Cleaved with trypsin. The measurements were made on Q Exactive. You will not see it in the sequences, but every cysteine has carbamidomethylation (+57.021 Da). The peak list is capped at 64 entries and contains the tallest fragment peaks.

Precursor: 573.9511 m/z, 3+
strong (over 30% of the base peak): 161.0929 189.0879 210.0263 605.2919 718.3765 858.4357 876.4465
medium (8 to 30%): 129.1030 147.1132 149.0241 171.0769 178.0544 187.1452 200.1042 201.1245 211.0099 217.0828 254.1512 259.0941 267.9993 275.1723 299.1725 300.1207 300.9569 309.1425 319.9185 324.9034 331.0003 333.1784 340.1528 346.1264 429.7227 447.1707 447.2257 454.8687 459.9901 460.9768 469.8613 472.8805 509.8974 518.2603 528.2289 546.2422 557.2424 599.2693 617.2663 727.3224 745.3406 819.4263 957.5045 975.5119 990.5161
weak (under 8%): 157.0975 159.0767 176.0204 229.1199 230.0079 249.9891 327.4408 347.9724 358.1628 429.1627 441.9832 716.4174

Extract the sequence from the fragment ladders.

The 3+ precursor at m/z 573.9511 corresponds to a neutral mass of 1718.831 Da.

y series (read from the C-terminus; start 19.018, water plus a proton):
y1 147.1132: +128.0954 = K
y? 333.1784: +186.0652 = a gap consistent with W, or A + D, or E + G
y? 447.2257: +114.0473 = N
y? 518.2603: +71.0346 = A
y? 605.2919: +87.0316 = S
y? 718.3765: +113.0846 = L/I
y? 819.4263: +101.0498 = T
y? 876.4465: +57.0202 = G
y? 975.5119: +99.0654 = V
Step from the final y ion to the whole peptide (MH+): 744.33 = unidentified residues

b series, read from the N-terminus, beginning at a proton (1.007):
b2 189.0879: +188.0806 = a gap consistent with G + M, or S + T
b4 447.1707: +258.0828 = a mass that would fit E + E
b5 546.2422: +99.0715 = V
b7 745.3406: +199.0984 = a gap consistent with A + Q

Reading, N- to C-terminus: (188.0806 Da)(258.0828 Da)V(199.0984 Da)VGTLSAN(186.0652 Da)K (unresolved stretches are given as masses). Each L may be isoleucine.

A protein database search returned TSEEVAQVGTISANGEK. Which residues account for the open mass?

188.0806 Da is TS, whose residues add up to 188.080.
258.0828 Da is EE, whose residues add up to 258.085.
199.0984 Da is AQ, whose residues add up to 199.096.
186.0652 Da is GE, whose residues add up to 186.064.
Peptide mass: 1718.832 Da (calculated).

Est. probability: 99%
Explained peaks:
147.1132	y1
333.1784	y3
447.2257	y4
518.2603	y5
605.2919	y6
718.3765	y7
819.4263	y8
876.4465	y9
975.5119	y10
189.0879	b2
447.1707	b4
546.2422	b5
745.3406	b7
129.1030	y1-H2O
858.4357	y9-H2O
429.7227	y9-H2O^2
957.5045	y10-H2O
171.0769	b2-H2O
300.1207	b3-H2O
429.1627	b4-H2O
528.2289	b5-H2O
599.2693	b6-H2O
727.3224	b7-H2O
161.0929	a2
157.0975	internal VG
159.0767	internal GT
200.1042	internal AQ
201.1245	internal IS
217.0828	internal SE
229.1199	internal EV
259.0941	internal EE
299.1725	internal VAQ
340.1528	internal EEV-H2O
346.1264	internal SEE
358.1628	internal EEV